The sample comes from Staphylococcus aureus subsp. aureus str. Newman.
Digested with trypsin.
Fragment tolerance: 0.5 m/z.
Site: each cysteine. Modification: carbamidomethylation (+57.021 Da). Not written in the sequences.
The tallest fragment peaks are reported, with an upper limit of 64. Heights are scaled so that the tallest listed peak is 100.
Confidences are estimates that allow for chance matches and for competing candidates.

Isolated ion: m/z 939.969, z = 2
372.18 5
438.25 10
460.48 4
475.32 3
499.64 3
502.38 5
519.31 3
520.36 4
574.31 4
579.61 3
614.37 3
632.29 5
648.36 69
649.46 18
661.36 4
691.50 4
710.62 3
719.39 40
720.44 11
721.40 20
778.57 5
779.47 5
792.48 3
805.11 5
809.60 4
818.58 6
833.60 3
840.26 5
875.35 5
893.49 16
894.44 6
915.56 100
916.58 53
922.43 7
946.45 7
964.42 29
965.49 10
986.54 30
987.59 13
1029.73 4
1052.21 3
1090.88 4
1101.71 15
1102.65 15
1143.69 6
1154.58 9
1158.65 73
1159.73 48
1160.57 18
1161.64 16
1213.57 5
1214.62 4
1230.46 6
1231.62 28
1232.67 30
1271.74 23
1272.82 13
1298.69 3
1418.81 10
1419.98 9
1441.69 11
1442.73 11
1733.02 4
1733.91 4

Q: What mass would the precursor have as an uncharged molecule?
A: Mass (neutral) 1877.923 Da, computed as (m/z − 1.00728) × 2.

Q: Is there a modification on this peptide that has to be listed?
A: The answer is no.

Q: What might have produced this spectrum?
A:
#1 AEEMFLGDAPVAPIYQK | secure, 99%

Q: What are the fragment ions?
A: y3 at 438.25, y5 at 648.36, y6 at 719.39, y7 at 818.58, y8 at 915.56, y9 at 986.54, y10 at 1101.71, y11 at 1158.65, y12 at 1271.74, y13 at 1418.81, b6 at 721.40, b7 at 778.57, b8 at 893.49, b9 at 964.42, b11 at 1160.57, b12 at 1231.62, b14 at 1441.69, b16 at 1733.02, b8-H2O at 875.35, b9-H2O at 946.45, b12-H2O at 1213.57, y5+i at 649.46, y6+i at 720.44, b8+i at 894.44, y8+i at 916.58, b9+i at 965.49, y9+i at 987.59, y11+i at 1159.73, b11+i at 1161.64, y12+i at 1272.82, y13+i at 1419.98, b14+i at 1442.73, b16+i at 1733.91